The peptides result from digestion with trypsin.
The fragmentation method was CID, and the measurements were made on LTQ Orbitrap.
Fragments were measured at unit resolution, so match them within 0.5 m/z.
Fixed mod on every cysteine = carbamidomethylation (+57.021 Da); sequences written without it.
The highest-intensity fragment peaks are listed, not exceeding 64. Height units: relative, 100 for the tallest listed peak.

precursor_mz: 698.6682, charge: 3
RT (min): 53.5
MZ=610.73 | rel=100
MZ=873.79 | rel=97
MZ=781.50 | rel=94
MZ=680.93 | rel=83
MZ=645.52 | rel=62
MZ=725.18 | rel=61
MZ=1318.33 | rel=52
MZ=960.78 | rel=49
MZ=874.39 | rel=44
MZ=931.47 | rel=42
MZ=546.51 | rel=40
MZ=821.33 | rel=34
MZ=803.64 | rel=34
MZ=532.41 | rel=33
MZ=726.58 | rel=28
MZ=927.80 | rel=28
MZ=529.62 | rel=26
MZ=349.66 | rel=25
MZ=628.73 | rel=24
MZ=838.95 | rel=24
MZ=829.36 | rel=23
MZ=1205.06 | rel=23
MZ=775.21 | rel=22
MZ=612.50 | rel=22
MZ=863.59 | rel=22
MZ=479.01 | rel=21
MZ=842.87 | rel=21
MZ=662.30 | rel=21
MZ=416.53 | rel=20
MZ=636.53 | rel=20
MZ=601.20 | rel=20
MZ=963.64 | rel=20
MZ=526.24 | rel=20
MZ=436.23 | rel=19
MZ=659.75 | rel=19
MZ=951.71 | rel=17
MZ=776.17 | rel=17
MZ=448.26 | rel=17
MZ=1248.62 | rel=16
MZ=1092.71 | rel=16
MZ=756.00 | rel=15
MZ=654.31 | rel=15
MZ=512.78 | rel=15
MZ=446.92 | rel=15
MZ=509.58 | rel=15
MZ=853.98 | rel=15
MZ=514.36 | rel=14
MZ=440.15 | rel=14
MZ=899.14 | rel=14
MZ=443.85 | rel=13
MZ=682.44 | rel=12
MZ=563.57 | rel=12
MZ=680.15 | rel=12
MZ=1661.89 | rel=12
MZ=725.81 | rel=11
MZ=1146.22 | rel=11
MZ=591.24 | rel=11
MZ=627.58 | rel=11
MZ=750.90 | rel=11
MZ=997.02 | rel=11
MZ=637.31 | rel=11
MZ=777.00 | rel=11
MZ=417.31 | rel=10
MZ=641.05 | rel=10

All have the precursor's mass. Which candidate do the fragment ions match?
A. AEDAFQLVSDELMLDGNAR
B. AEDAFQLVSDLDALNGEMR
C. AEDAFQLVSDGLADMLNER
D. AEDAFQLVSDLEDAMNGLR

A.

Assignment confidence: high
Ions assigned:
- y5+, 532.41
- y6+, 645.52
- y9++, 509.58
- y11++, 610.73
- b6+, 662.30
- b7+, 775.21
- b8+, 874.39
- b12+, 1318.33
- b12++, 659.75
- b13++, 725.18
- b18++, 960.78
- b10-H2O++, 529.62